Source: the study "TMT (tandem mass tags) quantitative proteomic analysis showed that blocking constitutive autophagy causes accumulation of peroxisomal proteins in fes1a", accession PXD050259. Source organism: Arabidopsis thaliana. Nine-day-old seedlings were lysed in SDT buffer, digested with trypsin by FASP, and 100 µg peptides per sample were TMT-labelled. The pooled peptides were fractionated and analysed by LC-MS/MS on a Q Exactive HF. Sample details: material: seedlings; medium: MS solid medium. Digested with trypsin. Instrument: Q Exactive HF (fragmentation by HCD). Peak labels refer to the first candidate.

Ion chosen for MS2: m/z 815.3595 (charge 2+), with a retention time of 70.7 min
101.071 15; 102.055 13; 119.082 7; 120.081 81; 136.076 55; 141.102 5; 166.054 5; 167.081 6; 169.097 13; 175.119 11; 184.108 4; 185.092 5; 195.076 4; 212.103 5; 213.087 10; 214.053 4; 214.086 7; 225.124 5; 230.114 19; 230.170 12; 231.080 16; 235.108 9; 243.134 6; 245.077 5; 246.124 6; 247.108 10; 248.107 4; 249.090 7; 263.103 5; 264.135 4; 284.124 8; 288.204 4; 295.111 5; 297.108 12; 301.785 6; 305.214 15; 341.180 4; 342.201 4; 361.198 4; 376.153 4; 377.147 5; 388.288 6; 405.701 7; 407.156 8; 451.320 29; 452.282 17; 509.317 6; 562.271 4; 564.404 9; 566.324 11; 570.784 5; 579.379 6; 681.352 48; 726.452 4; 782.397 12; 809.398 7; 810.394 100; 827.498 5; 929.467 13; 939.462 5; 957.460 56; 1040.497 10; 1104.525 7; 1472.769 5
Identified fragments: 810.394 [b4]; 120.081 [imm(F)]; 957.460 [b5]; 136.076 [imm(Y)]; 681.352 [b3]; 230.114 [int TQ]; 452.282 [b1]; 231.080 [int M[+15.9949]T-H2O]; 101.071 [imm(Q)]; 305.214 [cleaved tag]; 929.467 [a5]; 102.055 [imm(E)]; 782.397 [a4]; 297.108 [y2]; 566.324 [b2]; 1040.497 [b6-CH4SO]; 407.156 [y3-H2O]; 249.090 [int M[+15.9949]T]; 212.103 [int TQ-H2O]; 245.077 [int DE]; 377.147 [int M[+15.9949]TQ]; 295.111 [int FM[+15.9949]]
Proposed peptides:
#1 [+304.2071]-FNDEFM[+15.9949]TQYD [0.98]
Modified residues: a TMTpro tag on the N-terminus and oxidation on M6
Calculated mass: 1628.6989 Da
Bond coverage: 6 of 9
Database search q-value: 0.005
Organism: Arabidopsis thaliana
Observed mass: 1628.704 Da
Specificity: one end was not made by the enzyme
Order not fixed by the main ion series: M6-Q8, Y9-D10